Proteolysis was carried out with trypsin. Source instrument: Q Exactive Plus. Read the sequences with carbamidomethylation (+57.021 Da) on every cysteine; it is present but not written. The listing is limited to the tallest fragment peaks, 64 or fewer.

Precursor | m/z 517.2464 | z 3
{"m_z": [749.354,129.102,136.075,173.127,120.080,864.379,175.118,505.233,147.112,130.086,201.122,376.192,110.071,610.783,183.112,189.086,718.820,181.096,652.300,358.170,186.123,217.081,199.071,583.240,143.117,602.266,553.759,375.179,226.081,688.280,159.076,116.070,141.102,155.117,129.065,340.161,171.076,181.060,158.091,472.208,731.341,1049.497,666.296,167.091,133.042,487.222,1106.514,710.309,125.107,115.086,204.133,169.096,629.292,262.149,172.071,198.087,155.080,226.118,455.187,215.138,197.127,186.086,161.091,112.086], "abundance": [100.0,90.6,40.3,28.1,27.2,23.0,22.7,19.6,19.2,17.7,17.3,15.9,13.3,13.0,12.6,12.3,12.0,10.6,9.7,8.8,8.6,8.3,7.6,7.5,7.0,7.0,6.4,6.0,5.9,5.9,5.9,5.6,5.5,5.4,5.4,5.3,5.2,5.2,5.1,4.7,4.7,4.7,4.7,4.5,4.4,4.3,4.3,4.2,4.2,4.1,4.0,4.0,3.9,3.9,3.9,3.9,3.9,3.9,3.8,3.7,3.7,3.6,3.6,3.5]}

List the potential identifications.
  LSENGGKDPFENSR	99%

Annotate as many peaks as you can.
112.086: imm(R-NH3) | 120.080: imm(F) | 158.091: y1-NH3 | 172.071: int. NG | 173.127: a2 | 175.118: y1 | 183.112: b2-H2O | 186.123: int. GK | 189.086: int. SE-CO | 199.071: int. SE-H2O | 201.122: b2 | 217.081: int. SE | 262.149: y2 | 358.170: int. GGKD | 375.179: y6++ | 376.192: y3 | 487.222: y4-H2O | 505.233: y4 | 553.759: y10++ | 602.266: y11-NH3++ | 610.783: y11++ | 652.300: y5 | 666.296: y12-H2O++ | 710.309: y13-NH3++ | 718.820: y13++ | 731.341: y6-H2O | 749.354: y6 | 864.379: y7 | 1049.497: y9 | 1106.514: y10

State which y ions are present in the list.
y1, y2, y3, y4, y5, y6, y7, y9, y10, y11 and y13.

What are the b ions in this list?
b2.